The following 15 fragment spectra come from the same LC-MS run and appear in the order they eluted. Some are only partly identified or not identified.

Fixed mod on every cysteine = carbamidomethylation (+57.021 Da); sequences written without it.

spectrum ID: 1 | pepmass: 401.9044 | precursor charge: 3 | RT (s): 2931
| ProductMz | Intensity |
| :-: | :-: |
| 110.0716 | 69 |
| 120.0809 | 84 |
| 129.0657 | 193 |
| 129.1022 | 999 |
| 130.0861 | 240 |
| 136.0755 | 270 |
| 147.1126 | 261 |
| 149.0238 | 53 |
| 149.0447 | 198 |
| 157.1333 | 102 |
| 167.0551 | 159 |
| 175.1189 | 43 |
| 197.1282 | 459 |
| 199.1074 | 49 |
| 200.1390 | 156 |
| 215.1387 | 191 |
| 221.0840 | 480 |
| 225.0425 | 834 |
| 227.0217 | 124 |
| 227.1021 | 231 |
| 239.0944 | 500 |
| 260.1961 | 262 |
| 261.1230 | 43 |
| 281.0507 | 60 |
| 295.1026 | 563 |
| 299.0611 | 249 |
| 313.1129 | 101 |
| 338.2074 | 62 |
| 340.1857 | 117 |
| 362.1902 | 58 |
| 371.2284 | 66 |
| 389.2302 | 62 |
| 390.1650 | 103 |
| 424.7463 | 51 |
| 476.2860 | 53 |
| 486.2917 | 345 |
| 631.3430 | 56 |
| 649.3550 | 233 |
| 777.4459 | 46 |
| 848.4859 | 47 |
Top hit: EILAKYPEIK
Estimated confidence: very high
Taxon: Homo sapiens
Fragment annotation: 147.1126 -> y1+; 260.1961 -> y2+; 486.2917 -> y4+; 649.3550 -> y5+; 777.4459 -> y6+; 389.2302 -> y6++; 848.4859 -> y7+; 424.7463 -> y7++; 129.1022 -> y1-H2O+; 130.0861 -> y1-NH3+; 371.2284 -> y3-H2O+; 631.3430 -> y5-H2O+; 338.2074 -> b3-H2O+; 215.1387 -> a2+; 340.1857 -> PEI internal; 390.1650 -> YPE internal; 476.2860 -> LAKY internal; 136.0755 -> Imm-Y

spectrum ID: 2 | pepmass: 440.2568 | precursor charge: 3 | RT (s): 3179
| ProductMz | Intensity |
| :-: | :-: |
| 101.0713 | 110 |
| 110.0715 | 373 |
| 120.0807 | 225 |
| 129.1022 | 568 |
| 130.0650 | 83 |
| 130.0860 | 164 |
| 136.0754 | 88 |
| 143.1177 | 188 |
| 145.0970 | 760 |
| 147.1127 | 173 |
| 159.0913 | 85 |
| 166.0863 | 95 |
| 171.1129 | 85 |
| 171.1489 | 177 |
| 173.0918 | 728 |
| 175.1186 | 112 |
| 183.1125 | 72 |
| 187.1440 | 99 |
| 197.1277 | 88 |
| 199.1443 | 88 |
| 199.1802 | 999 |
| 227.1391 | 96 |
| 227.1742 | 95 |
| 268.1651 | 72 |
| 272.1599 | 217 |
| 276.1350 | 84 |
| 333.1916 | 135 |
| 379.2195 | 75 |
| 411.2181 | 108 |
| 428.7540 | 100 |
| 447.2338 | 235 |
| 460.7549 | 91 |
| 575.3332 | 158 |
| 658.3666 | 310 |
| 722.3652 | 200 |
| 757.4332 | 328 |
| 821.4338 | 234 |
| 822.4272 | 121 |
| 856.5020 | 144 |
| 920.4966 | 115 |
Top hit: LITAVVM[+15.9949]KNWK
Estimated confidence: very high
Taxon: Homo sapiens
Fragment annotation: 147.1127 -> y1+; 333.1916 -> y2+; 447.2338 -> y3+; 575.3332 -> y4+; 722.3652 -> y5+; 821.4338 -> y6+; 411.2181 -> y6++; 920.4966 -> y7+; 460.7549 -> y7++; 227.1742 -> b2+; 129.1022 -> y1-H2O+; 130.0860 -> y1-NH3+; 658.3666 -> y5-CH4SO+; 757.4332 -> y6-CH4SO+; 379.2195 -> y6-CH4SO++; 856.5020 -> y7-CH4SO+; 428.7540 -> y7-CH4SO++; 199.1802 -> a2+; 272.1599 -> TAV internal; 159.0913 -> Imm-W

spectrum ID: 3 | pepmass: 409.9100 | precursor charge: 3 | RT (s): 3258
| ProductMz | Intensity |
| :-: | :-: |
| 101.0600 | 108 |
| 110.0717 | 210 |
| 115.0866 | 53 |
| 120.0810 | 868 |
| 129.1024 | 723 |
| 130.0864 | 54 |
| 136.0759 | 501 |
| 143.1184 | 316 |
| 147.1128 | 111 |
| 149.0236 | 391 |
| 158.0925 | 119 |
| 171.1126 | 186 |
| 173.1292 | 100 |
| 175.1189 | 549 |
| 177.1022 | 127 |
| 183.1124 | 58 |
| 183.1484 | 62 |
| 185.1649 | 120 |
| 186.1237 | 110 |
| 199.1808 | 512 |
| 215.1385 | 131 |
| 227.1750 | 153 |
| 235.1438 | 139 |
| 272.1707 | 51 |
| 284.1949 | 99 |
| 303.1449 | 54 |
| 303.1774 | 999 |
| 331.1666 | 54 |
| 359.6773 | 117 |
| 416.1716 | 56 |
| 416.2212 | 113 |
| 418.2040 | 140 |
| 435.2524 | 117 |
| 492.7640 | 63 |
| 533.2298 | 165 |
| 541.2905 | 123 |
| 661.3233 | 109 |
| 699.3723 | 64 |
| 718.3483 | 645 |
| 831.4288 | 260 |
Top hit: ILGLLGKDDQR
Estimated confidence: high
Taxon: Homo sapiens
Fragment annotation: 175.1189 -> y1+; 303.1774 -> y2+; 418.2040 -> y3+; 533.2298 -> y4+; 661.3233 -> y5+; 331.1666 -> y5++; 718.3483 -> y6+; 359.6773 -> y6++; 831.4288 -> y7+; 416.2212 -> y7++; 227.1750 -> b2+; 284.1949 -> b3+; 158.0925 -> y1-NH3+; 492.7640 -> y9-NH3++; 199.1808 -> a2+; 143.1184 -> LG-CO internal; 171.1126 -> LG internal; 186.1237 -> GK internal

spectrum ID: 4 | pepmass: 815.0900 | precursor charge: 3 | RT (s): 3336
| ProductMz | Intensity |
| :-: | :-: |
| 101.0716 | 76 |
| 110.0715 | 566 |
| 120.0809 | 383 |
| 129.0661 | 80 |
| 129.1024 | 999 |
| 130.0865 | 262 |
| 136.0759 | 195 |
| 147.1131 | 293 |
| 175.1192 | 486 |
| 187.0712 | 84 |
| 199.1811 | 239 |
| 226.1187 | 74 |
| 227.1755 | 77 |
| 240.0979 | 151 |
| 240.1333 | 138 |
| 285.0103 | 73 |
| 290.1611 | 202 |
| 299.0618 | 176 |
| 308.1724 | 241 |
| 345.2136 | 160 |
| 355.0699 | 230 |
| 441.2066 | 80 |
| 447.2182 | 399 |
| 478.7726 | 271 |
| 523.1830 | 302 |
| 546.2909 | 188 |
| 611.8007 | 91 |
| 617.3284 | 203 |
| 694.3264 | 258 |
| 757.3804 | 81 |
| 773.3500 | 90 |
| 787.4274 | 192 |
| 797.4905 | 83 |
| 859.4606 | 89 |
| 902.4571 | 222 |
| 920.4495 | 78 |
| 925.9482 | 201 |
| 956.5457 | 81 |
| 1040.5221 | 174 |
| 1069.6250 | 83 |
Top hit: GLHPRPQAVLSEQQN[+0.9840]GLAVGGGEK
Estimated confidence: high
Taxon: Homo sapiens
Fragment annotation: 147.1131 -> y1+; 447.2182 -> y5+; 546.2909 -> y6+; 617.3284 -> y7+; 787.4274 -> y9+; 902.4571 -> y10+; 308.1724 -> b3+; 956.5457 -> b9+; 478.7726 -> b9++; 1069.6250 -> b10+; 129.1024 -> y1-H2O+; 130.0865 -> y1-NH3+; 290.1611 -> b3-H2O+; 101.0716 -> Imm-Q; 110.0715 -> Imm-H

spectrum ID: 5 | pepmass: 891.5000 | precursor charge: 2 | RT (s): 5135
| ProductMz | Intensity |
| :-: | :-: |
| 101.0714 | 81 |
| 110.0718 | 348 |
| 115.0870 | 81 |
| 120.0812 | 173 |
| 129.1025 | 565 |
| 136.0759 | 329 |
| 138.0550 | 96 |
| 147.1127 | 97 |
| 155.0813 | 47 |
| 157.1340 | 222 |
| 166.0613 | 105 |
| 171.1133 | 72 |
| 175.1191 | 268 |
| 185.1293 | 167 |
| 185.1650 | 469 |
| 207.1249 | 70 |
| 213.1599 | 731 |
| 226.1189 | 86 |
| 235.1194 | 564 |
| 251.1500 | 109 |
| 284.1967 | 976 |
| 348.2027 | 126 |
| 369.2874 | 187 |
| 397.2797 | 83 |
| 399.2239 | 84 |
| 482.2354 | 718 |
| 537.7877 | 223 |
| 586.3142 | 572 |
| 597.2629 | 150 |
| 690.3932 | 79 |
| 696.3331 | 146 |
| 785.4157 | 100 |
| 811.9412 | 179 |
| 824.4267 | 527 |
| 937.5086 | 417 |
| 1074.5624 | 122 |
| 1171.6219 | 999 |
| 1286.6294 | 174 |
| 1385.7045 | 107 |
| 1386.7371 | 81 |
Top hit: LVAIVDPHIKVDSGYR
Estimated confidence: very high
Taxon: Homo sapiens
Fragment annotation: 175.1191 -> y1+; 482.2354 -> y4+; 597.2629 -> y5+; 696.3331 -> y6+; 824.4267 -> y7+; 937.5086 -> y8+; 1074.5624 -> y9+; 537.7877 -> y9++; 1171.6219 -> y10+; 586.3142 -> y10++; 1385.7045 -> y12+; 785.4157 -> y14++; 213.1599 -> b2+; 284.1967 -> b3+; 397.2797 -> b4+; 185.1650 -> a2+; 369.2874 -> a4+; 157.1340 -> AI-CO internal; 171.1133 -> VA internal; 185.1293 -> AI internal; 207.1249 -> PH-CO internal; 235.1194 -> PH internal; 251.1500 -> HI internal; 348.2027 -> PHI internal; 399.2239 -> AIVD internal; 690.3932 -> PHIKVD internal; 110.0718 -> Imm-H; 136.0759 -> Imm-Y

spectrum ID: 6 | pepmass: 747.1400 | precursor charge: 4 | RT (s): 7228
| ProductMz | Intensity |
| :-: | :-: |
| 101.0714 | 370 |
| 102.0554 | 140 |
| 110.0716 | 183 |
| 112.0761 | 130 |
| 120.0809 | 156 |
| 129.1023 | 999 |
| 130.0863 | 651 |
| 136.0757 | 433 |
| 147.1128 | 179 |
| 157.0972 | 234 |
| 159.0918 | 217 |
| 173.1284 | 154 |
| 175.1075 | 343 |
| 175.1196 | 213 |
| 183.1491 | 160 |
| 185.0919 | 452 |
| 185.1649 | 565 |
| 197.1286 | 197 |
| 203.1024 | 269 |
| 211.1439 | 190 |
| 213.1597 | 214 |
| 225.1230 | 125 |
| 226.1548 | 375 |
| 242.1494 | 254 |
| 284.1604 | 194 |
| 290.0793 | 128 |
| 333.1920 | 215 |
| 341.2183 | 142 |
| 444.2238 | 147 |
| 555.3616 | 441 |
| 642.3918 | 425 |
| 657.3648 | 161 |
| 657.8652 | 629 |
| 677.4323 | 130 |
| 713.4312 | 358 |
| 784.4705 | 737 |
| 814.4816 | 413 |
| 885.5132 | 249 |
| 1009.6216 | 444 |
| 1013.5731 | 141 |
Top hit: VLQLEDDSLDSKGKELSDQATASPIVAR
Estimated confidence: high
Taxon: Homo sapiens
Fragment annotation: 175.1196 -> y1+; 555.3616 -> y5+; 642.3918 -> y6+; 713.4312 -> y7+; 814.4816 -> y8+; 885.5132 -> y9+; 1013.5731 -> y10+; 213.1597 -> b2+; 341.2183 -> b3+; 185.1649 -> a2+; 101.0714 -> Imm-Q; 102.0554 -> Imm-E

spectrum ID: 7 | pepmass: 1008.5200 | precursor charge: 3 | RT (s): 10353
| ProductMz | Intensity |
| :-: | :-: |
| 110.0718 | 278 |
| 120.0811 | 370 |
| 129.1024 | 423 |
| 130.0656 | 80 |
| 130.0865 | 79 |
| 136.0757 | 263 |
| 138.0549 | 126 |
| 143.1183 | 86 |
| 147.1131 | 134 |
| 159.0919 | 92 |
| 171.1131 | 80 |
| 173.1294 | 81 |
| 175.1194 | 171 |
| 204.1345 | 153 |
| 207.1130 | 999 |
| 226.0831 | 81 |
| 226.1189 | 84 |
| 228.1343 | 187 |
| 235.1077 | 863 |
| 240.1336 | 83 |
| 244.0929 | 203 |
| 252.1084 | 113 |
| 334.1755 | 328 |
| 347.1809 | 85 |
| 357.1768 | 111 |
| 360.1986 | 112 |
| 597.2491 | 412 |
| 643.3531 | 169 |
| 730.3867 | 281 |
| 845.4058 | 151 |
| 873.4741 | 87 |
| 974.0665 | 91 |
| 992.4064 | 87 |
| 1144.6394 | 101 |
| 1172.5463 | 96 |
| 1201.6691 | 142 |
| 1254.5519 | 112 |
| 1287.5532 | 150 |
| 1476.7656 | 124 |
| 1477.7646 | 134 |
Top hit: SFVASNDEGVATVGLVSSTGPGGDRVLFVGK picked at isotope +1
Estimated confidence: moderate
Alternatives: SFVASN[+0.9840]DEGVATVGLVSSTGPGGDRVLFVGK [very low]
Taxon: Homo sapiens
Fragment annotation (first sequence): 147.1131 -> y1+; 204.1345 -> y2+; 1144.6394 -> y11+; 1201.6691 -> y12+; 1476.7656 -> y15+; 873.4741 -> y18++; 235.1077 -> b2+; 334.1755 -> b3+; 129.1024 -> y1-H2O+; 130.0865 -> y1-NH3+; 643.3531 -> y13-NH3++; 730.3867 -> y15-NH3++; 1172.5463 -> b25-NH3++; 207.1130 -> a2+; 143.1183 -> VA-CO internal; 171.1131 -> VA internal; 228.1343 -> GVA internal; 357.1768 -> EGVA internal; 120.0811 -> Imm-F; 1477.7646 -> y15+ M+1

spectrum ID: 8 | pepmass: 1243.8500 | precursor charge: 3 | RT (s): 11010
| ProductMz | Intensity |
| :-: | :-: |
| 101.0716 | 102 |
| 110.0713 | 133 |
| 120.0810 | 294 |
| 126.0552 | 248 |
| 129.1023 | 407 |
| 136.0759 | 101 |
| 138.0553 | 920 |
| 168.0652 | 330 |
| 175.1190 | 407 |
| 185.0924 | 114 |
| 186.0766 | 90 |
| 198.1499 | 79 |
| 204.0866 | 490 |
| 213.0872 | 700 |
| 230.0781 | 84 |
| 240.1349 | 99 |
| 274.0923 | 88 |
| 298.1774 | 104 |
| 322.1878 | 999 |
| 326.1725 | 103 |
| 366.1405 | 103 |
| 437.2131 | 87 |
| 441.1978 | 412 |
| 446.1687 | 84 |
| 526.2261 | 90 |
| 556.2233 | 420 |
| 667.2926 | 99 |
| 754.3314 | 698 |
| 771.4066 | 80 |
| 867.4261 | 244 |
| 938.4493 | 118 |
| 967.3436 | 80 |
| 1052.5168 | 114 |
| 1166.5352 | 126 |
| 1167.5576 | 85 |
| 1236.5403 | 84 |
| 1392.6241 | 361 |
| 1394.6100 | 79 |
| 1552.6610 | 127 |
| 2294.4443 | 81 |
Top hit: GDICKDDFDNDN[+0.9840]IPDIDDVCPENNAISETDFR
Estimated confidence: low
Alternatives: GDICKDDFDN[+0.9840]DNIPDIDDVCPENNAISETDFR [low]
Taxon: Homo sapiens
Fragment annotation (first sequence): 175.1190 -> y1+; 322.1878 -> y2+; 437.2131 -> y3+; 667.2926 -> y5+; 754.3314 -> y6+; 867.4261 -> y7+; 938.4493 -> y8+; 1052.5168 -> y9+; 1166.5352 -> y10+; 1392.6241 -> y12+; 1552.6610 -> y13+; 446.1687 -> b4+; 441.1978 -> DN[+0.9840]IP internal; 526.2261 -> PENNA internal; 556.2233 -> PDIDD internal; 120.0810 -> Imm-F

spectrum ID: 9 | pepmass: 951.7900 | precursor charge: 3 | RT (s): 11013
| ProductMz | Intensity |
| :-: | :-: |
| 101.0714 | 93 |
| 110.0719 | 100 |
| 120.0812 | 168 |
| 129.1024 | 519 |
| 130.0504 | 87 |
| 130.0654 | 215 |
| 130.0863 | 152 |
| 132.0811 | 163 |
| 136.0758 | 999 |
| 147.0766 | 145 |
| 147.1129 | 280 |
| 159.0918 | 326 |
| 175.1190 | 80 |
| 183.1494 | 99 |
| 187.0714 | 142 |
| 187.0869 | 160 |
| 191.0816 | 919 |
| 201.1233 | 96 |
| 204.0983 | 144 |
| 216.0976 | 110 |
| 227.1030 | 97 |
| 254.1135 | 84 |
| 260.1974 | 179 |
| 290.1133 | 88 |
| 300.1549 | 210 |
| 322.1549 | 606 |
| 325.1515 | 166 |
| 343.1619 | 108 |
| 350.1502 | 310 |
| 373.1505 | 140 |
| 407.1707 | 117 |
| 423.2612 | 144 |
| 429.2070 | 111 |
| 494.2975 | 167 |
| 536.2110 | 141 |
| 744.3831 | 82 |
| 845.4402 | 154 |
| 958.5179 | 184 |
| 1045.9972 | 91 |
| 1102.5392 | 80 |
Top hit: YWGEIISQQYNFDRDNTEVAYLK picked at isotope +1
Estimated confidence: high
Taxon: Homo sapiens
Fragment annotation: 147.1129 -> y1+; 260.1974 -> y2+; 423.2612 -> y3+; 494.2975 -> y4+; 1045.9972 -> y17++; 1102.5392 -> y18++; 350.1502 -> b2+; 407.1707 -> b3+; 536.2110 -> b4+; 129.1024 -> y1-H2O+; 130.0863 -> y1-NH3+; 322.1549 -> a2+; 187.0714 -> GE internal; 201.1233 -> IS internal; 216.0976 -> SQ internal; 300.1549 -> GEI internal; 373.1505 -> WGE internal; 101.0714 -> Imm-Q; 120.0812 -> Imm-F; 136.0758 -> Imm-Y; 159.0918 -> Imm-W

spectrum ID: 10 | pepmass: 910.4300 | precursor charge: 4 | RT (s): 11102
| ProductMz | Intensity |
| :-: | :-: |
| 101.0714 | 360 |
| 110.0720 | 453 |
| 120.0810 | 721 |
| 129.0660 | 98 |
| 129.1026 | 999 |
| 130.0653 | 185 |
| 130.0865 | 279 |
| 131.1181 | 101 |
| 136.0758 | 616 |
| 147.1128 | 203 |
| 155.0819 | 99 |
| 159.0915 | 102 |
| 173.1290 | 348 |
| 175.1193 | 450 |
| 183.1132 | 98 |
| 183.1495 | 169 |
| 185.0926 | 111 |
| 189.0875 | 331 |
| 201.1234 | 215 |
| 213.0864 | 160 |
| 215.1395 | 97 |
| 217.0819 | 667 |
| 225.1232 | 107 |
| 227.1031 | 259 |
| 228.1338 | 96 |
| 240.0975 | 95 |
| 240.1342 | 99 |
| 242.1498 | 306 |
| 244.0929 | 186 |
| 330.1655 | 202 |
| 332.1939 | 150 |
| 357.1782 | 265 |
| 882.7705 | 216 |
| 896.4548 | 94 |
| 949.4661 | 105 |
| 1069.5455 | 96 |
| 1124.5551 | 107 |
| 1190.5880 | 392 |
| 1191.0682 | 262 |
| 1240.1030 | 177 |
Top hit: SELQDMEAQQVNEAESAREQLQDLHDQIAGQK
Estimated confidence: high
Taxon: Homo sapiens
Fragment annotation: 147.1128 -> y1+; 332.1939 -> y3+; 896.4548 -> y8+; 1124.5551 -> y10+; 1190.5880 -> y21++; 1240.1030 -> y22++; 217.0819 -> b2+; 330.1655 -> b3+; 129.1026 -> y1-H2O+; 130.0865 -> y1-NH3+; 189.0875 -> a2+; 242.1498 -> IAG internal; 357.1782 -> LQD internal; 101.0714 -> Imm-Q; 110.0720 -> Imm-H

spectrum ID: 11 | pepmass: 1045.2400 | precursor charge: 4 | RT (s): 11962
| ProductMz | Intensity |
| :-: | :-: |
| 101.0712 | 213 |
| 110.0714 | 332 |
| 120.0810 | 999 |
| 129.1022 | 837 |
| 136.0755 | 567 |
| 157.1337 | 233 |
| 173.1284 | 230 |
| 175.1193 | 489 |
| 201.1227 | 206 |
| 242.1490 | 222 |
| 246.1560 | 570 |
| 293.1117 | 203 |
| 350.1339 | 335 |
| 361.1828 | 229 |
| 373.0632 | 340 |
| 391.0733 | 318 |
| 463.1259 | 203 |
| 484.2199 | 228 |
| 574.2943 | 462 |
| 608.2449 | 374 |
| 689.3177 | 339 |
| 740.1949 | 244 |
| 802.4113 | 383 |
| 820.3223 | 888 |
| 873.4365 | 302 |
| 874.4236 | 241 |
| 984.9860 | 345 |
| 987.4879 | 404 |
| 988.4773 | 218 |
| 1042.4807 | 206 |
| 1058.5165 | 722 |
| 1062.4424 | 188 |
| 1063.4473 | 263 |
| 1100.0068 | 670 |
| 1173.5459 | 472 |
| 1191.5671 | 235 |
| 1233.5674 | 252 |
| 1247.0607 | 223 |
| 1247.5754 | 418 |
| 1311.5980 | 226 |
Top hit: VTSHQNRVGPDTERIYDDDFFQ[+0.9840]NLDGVANALDNVDAR
Estimated confidence: low
Alternatives: VTSHQNRVGPDTERIYDDDFFQN[+0.9840]LDGVANALDNVDAR [very low]; VTSHQNRVGPDTERIYDDDFFQNLDGVANALDNVDAR picked at isotope +1 [very low]
Taxon: Homo sapiens
Fragment annotation (first sequence): 175.1193 -> y1+; 246.1560 -> y2+; 361.1828 -> y3+; 574.2943 -> y5+; 689.3177 -> y6+; 802.4113 -> y7+; 873.4365 -> y8+; 987.4879 -> y9+; 1058.5165 -> y10+; 201.1227 -> b2+; 1191.5671 -> b11+; 984.9860 -> b17++; 1042.4807 -> b18++; 1100.0068 -> b19++; 1173.5459 -> b20++; 1247.0607 -> b21++; 1311.5980 -> b22++; 173.1284 -> a2+; 101.0712 -> Imm-Q; 110.0714 -> Imm-H; 120.0810 -> Imm-F; 136.0755 -> Imm-Y

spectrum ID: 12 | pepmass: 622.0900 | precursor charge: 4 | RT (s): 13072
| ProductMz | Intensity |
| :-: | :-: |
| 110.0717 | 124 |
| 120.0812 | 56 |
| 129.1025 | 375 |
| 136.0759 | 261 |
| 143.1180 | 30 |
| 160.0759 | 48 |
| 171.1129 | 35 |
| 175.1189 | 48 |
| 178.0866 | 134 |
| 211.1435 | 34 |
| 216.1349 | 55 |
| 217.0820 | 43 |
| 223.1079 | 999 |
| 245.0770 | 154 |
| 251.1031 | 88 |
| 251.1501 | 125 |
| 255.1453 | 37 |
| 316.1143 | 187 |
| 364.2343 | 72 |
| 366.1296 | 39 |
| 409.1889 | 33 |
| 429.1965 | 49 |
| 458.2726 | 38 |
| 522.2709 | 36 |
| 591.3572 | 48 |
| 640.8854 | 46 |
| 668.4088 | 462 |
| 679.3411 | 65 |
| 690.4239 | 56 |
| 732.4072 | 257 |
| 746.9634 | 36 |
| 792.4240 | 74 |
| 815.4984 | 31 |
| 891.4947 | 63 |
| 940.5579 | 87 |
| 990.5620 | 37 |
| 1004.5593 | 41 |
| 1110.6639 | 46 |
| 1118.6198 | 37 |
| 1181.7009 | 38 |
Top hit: SYDEAILHLVVAGLGSKPLISM[+15.9949]R
Estimated confidence: high
Taxon: Homo sapiens
Fragment annotation: 175.1189 -> y1+; 409.1889 -> y3+; 522.2709 -> y4+; 732.4072 -> y6+; 1004.5593 -> y9+; 251.1031 -> b2+; 366.1296 -> b3+; 458.2726 -> y4-CH4SO+; 668.4088 -> y6-CH4SO+; 940.5579 -> y9-CH4SO+; 1110.6639 -> y11-CH4SO+; 1181.7009 -> y12-CH4SO+; 223.1079 -> a2+; 143.1180 -> VA-CO internal; 171.1129 -> VA internal; 211.1435 -> PL internal; 216.1349 -> SK internal; 217.0820 -> DE-CO internal; 245.0770 -> DE internal; 251.1501 -> LH internal; 316.1143 -> DEA internal; 364.2343 -> ILH internal; 429.1965 -> DEAI internal; 110.0717 -> Imm-H; 136.0759 -> Imm-Y

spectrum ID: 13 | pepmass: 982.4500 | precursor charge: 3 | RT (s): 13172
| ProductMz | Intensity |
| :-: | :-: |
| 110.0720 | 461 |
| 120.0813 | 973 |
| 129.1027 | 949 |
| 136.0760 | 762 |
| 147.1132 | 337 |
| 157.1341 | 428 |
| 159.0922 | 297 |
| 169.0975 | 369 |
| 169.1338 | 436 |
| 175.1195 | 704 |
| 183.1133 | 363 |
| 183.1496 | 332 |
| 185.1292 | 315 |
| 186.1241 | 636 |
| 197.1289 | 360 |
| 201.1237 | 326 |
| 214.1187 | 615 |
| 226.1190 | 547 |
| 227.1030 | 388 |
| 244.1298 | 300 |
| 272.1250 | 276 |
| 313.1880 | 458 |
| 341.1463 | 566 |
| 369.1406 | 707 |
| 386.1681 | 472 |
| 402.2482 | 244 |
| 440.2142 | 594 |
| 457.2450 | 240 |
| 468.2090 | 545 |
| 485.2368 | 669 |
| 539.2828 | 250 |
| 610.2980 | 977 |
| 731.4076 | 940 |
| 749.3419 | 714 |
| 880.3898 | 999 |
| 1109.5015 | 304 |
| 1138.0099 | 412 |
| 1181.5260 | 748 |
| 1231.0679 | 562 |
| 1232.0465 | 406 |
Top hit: N[+0.9840]GVNVVSGPVFDFDYDGRCDSLENLR
Estimated confidence: high
Taxon: Homo sapiens
Fragment annotation: 175.1195 -> y1+; 402.2482 -> y3+; 731.4076 -> y6+; 610.2980 -> y10++; 749.3419 -> y12++; 880.3898 -> y14++; 1109.5015 -> y18++; 1138.0099 -> y19++; 1181.5260 -> y20++; 1231.0679 -> y21++; 272.1250 -> b3+; 386.1681 -> b4+; 485.2368 -> b5+; 369.1406 -> b4-NH3+; 468.2090 -> b5-NH3+; 244.1298 -> a3+; 457.2450 -> a5+; 169.1338 -> PV-CO internal; 183.1133 -> SL-H2O internal; 186.1241 -> VN-CO internal; 197.1289 -> PV internal; 201.1237 -> SL internal; 214.1187 -> VN internal; 313.1880 -> VNV internal; 120.0813 -> Imm-F; 136.0760 -> Imm-Y

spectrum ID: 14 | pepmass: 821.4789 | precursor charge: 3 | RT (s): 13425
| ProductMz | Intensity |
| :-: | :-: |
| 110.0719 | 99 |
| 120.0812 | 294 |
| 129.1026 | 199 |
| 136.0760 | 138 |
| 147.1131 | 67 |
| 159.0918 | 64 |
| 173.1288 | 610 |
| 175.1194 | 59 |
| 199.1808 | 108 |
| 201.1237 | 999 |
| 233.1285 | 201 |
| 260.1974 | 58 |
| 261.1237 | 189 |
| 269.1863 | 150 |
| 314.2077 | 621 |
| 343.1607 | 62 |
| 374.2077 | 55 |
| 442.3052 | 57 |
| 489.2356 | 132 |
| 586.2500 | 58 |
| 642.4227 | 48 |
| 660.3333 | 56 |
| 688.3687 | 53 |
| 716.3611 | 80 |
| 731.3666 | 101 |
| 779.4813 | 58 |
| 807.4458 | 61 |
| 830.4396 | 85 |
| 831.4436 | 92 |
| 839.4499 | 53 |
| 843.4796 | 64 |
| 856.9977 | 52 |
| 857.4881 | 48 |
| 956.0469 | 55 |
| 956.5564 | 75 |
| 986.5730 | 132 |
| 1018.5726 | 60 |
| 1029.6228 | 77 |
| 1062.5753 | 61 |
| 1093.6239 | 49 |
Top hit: SLLIPYLDNLVKHLHSIM[+15.9949]VLK
Estimated confidence: high
Taxon: Homo sapiens
Fragment annotation: 147.1131 -> y1+; 260.1974 -> y2+; 843.4796 -> y7+; 956.5564 -> y8+; 1093.6239 -> y9+; 1018.5726 -> y17++; 201.1237 -> b2+; 314.2077 -> b3+; 129.1026 -> y1-H2O+; 442.3052 -> y4-CH4SO+; 642.4227 -> y6-CH4SO+; 779.4813 -> y7-CH4SO+; 1029.6228 -> y9-CH4SO+; 986.5730 -> y17-CH4SO++; 173.1288 -> a2+; 233.1285 -> PY-CO internal; 261.1237 -> PY internal; 343.1607 -> LDN internal; 374.2077 -> IPY internal; 489.2356 -> PYLD internal; 716.3611 -> PYLDNL internal; 110.0719 -> Imm-H; 136.0760 -> Imm-Y

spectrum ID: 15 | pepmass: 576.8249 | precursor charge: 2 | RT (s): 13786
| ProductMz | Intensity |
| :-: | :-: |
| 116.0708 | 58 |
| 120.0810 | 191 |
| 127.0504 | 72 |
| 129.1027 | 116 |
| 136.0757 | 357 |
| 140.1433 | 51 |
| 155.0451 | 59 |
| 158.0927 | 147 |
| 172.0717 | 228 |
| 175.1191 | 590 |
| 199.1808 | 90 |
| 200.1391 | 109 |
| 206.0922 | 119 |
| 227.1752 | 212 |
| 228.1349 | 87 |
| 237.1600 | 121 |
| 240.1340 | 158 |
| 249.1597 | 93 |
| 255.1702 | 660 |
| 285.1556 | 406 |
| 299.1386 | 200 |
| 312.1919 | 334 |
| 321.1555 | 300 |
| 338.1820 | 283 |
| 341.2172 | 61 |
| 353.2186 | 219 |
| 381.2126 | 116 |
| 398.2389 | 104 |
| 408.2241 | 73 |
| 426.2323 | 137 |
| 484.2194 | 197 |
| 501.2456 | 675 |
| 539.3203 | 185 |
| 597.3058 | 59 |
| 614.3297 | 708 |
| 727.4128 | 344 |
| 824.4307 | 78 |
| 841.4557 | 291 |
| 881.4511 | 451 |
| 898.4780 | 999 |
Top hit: [+42.0106]-IVGNLLYYR
Estimated confidence: very high
Taxon: Homo sapiens
Fragment annotation: 175.1191 -> y1+; 338.1820 -> y2+; 501.2456 -> y3+; 614.3297 -> y4+; 727.4128 -> y5+; 841.4557 -> y6+; 898.4780 -> y7+; 255.1702 -> b2+; 312.1919 -> b3+; 426.2323 -> b4+; 539.3203 -> b5+; 158.0927 -> y1-NH3+; 321.1555 -> y2-NH3+; 484.2194 -> y3-NH3+; 597.3058 -> y4-NH3+; 824.4307 -> y6-NH3+; 881.4511 -> y7-NH3+; 237.1600 -> b2-H2O+; 408.2241 -> b4-H2O+; 227.1752 -> a2+; 398.2389 -> a4+; 172.0717 -> GN internal; 200.1391 -> NL-CO internal; 228.1349 -> NL internal; 285.1556 -> GNL internal; 341.2172 -> NLL internal; 136.0757 -> Imm-Y

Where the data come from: The biological source of the sample is Homo sapiens. Conditions of this sample: material: primary fibroblasts; treatment: interleukin 1-beta; extract: cytoplasmic fraction; method: Q Exactive, data-dependent, label-free. Proteins were cut into peptides with trypsin. The fragments were produced by HCD.